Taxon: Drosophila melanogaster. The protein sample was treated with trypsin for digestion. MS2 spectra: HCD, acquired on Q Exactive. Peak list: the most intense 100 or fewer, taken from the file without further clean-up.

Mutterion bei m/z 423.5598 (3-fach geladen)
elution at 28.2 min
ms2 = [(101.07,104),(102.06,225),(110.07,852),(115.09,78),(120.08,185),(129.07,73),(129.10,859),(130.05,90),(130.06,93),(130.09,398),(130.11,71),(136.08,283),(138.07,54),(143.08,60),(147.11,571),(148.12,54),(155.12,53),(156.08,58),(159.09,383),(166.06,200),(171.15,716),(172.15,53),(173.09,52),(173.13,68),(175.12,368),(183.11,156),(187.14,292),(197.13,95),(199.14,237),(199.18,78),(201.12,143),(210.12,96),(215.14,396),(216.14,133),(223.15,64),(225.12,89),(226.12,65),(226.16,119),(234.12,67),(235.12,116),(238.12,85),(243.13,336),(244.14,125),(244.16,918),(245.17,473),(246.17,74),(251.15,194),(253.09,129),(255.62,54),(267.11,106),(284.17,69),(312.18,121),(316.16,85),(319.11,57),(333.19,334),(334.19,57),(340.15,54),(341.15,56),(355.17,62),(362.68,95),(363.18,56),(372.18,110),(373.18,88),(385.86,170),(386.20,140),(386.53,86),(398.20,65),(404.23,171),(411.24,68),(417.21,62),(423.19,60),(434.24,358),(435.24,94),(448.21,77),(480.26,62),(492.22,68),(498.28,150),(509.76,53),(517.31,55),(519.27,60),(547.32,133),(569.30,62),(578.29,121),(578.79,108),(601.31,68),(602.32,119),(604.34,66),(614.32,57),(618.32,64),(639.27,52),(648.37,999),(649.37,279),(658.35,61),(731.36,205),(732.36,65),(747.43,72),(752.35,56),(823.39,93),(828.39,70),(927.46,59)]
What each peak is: 102.06 E immonium, 110.07 H immonium, 129.10 y1-H2O, 130.09 y1-NH3, 147.11 y1, 148.12 y1 iso1, 159.09 W immonium, 223.15 a2, 251.15 b2, 316.16 y2-NH3, 333.19 y2, 334.19 y2 iso1, 372.18 internal EEI, 385.86 y9^3, 386.20 y9^3 iso1, 386.53 y9^3 iso2, 404.23 y3, 509.76 y8^2, 517.31 y4, 578.29 y9^2, 578.79 y9^2 iso1, 752.35 b6
First choice: IHDKEEIAWK (confidence 0.99)
PTMs: none | Chemical formula: C58H89N15O17 | Monoisotopic mass: 1267.6561 Da | Cleavages seen: 6 of 9 | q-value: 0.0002 | Order not shown by the fragments: D3-E6